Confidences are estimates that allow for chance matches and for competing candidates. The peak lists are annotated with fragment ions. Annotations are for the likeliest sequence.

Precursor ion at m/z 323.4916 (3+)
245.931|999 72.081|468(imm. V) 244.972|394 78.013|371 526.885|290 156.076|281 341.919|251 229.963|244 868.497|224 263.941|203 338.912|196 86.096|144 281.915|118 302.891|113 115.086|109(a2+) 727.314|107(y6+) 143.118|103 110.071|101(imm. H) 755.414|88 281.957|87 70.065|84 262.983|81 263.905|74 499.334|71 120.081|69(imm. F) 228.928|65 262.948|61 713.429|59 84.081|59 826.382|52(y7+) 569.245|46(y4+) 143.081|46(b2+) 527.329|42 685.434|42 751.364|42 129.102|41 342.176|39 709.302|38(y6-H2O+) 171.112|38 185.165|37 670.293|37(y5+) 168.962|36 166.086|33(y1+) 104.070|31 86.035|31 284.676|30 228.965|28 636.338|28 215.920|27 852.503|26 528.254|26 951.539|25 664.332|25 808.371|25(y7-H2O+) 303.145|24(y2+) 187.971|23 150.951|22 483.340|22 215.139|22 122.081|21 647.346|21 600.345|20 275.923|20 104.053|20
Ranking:
1) AAVGTHEHF: confident, 99%
Formula: C43H61N13O13 | Explained intensity: 17% | From protein: Unconventional myosin-If (MYO1F, O00160) | Species: Homo sapiens | Precursor neutral mass: 967.453 Da | Order not fixed by the main ion series: H6-E7

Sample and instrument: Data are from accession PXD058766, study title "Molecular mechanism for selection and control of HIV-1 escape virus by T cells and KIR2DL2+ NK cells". Organisms in this study: Homo sapiens and Human immunodeficiency virus 1. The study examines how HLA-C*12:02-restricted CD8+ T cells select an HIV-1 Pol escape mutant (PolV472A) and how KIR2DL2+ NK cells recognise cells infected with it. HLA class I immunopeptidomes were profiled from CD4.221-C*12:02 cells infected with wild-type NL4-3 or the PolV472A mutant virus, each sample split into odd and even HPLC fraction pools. Sample details: strain: CD4.221-C*12:02; material: B lymphoblastoid cells; treatment: HIV-1 NL4-3 infection; genotype: virus wild type; time: 3 days post infection; extract: HLA class I peptides (W6/32 immunoprecipitation); fraction: odd fraction pool. These are peptides measured without any protease digest. Acquisition was done on Q Exactive HF.